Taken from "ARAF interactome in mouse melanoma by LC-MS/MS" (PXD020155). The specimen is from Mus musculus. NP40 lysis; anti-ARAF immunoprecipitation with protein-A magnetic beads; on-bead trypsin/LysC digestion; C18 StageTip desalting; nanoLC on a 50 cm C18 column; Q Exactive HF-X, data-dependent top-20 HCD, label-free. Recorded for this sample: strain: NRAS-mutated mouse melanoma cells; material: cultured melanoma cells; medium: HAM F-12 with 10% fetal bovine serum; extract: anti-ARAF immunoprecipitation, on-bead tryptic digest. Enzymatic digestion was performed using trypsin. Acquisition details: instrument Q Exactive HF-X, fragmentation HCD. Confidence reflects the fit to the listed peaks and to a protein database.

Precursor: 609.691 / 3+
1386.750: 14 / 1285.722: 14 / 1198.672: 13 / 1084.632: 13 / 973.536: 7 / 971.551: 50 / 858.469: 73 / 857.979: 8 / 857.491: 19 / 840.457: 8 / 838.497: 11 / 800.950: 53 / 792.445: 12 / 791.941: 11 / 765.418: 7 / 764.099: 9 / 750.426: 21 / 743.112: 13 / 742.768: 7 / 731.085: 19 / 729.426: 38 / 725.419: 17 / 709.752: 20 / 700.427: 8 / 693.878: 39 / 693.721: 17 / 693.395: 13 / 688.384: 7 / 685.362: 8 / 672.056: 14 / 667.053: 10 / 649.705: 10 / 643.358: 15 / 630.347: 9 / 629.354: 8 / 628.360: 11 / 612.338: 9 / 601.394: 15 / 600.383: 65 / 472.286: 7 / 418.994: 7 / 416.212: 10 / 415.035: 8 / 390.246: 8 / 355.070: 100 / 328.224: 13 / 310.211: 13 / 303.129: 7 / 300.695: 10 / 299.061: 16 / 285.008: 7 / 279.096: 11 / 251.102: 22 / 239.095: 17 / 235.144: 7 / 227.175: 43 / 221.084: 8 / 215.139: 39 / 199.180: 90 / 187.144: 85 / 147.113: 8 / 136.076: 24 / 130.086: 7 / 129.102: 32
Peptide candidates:
* ILTLTSNLLEEPLSRK [very high]
Modified residues: none
Theoretical neutral mass: 1826.0513 Da
Backbone bonds with an ion: 13 of 15
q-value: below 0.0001
Protein match: Interferon-induced very large GTPase 1 (Gvin1, Q80SU7)
Organism: Mus musculus
Order not shown by the fragments: P12-L13, S14-R15
Fragment annotation: 129.102 y1-18; 130.086 y1-17; 147.113 y1; 187.144 LT-28 internal; 199.180 a2; 215.139 LT internal; 227.175 b2; 300.695 y5^2+; 303.129 TSN internal; 310.211 b3-18; 328.224 b3; 390.246 y3; 416.212 LTSN internal; 600.383 y5; 643.358 y11^2+; 693.878 y12^2+; 725.419 b7-18; 729.426 y6; 750.426 y13^2+; 791.941 y14-18^2+; 792.445 y14-18^2+ isotope; 800.950 y14^2+; 838.497 b8-18; 840.457 y7-18; 857.491 y15^2+; 858.469 y7; 971.551 y8; 1084.632 y9; 1198.672 y10; 1285.722 y11; 1386.750 y12